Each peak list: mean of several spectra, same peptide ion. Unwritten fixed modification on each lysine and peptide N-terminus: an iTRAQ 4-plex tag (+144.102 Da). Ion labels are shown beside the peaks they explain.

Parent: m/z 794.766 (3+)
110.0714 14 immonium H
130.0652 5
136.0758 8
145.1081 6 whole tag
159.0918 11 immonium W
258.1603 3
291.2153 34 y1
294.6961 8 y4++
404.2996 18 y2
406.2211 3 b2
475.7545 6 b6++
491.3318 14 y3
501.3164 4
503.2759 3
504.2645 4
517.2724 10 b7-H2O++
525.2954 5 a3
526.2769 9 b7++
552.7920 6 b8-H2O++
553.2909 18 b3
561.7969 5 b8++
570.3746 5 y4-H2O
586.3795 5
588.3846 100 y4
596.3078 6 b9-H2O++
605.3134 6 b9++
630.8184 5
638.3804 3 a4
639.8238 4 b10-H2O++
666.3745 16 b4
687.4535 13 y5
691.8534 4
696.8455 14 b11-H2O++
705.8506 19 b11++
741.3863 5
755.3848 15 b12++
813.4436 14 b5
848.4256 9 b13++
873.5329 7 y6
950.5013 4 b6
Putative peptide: FNFLFHTASSNVWVPSIK (0.99)
Mods: only the fixed ones; Chemical formula: C109[13C]6H168N26[15N]2O27; Calculated monoisotopic mass: 2381.2776 Da; Bonds covered: 15 of 17

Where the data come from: Species sampled: Plasmodium falciparum. Note that fragmentation was by HCD.